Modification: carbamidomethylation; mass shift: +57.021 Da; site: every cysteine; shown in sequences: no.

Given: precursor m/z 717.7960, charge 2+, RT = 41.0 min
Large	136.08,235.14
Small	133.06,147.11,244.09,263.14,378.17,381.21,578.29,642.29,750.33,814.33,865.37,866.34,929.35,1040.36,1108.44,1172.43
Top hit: VYDQDGDNM[Oxidation]SFK, very strong
Bond coverage: 6 of 11
Taxon: Streptococcus pneumoniae
Order taken from the database: V1-Y2, D3-Q4, G6-D7, N8-M9, S10-F11
Assigned peaks: 147.11 y1, 381.21 y3, 642.29 y5, 814.33 y7, 929.35 y8, 1172.43 y10, 263.14 b2, 750.33 y7-64, 865.37 y8-64, 1108.44 y10-64, 235.14 a2, 136.08 imm(Y)

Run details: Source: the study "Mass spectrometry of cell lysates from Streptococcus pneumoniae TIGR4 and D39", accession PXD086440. The study covers Streptococcus pneumoniae TIGR4 and Streptococcus pneumoniae D39. Digestion: trypsin. Spectra from Q Exactive HF.